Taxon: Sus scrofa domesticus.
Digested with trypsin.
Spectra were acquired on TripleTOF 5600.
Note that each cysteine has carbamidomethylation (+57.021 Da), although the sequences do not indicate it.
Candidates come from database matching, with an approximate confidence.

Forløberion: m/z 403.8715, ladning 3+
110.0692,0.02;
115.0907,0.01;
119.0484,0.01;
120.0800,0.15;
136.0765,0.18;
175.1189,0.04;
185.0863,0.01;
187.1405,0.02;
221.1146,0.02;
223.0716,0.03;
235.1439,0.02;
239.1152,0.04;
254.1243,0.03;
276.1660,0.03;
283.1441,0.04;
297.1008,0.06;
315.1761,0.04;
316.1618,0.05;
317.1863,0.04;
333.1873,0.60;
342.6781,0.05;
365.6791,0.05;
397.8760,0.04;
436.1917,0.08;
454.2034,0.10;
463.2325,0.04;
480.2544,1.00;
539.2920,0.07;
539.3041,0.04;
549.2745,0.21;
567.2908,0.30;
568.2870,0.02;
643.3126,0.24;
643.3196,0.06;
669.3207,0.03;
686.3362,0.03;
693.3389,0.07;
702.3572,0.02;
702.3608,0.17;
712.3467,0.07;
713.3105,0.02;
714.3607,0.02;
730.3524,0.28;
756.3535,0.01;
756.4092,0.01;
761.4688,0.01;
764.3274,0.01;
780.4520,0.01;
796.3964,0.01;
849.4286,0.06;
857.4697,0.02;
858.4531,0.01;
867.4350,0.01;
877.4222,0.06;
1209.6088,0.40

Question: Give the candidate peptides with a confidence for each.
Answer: SQHTLYFGTR, confident

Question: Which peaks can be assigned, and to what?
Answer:
imm(H)	110.0692
imm(F)	120.0800
imm(Y)	136.0765
y(1)	175.1189
HT internal	239.1152
y(2)	276.1660
y(3)-H2O	315.1761
y(3)-NH3	316.1618
y(3)	333.1873
b(6) 2+	365.6791
b(4)-H2O	436.1917
b(4)	454.2034
y(4)-NH3	463.2325
y(4)	480.2544
a(5)	539.2920
b(5)-H2O	549.2745
b(5)	567.2908
y(5)	643.3196
a(6)	702.3572
b(6)-H2O	712.3467
b(6)	730.3524
y(6)	756.4092
a(7)	849.4286
b(7)	877.4222
precursor	1209.6088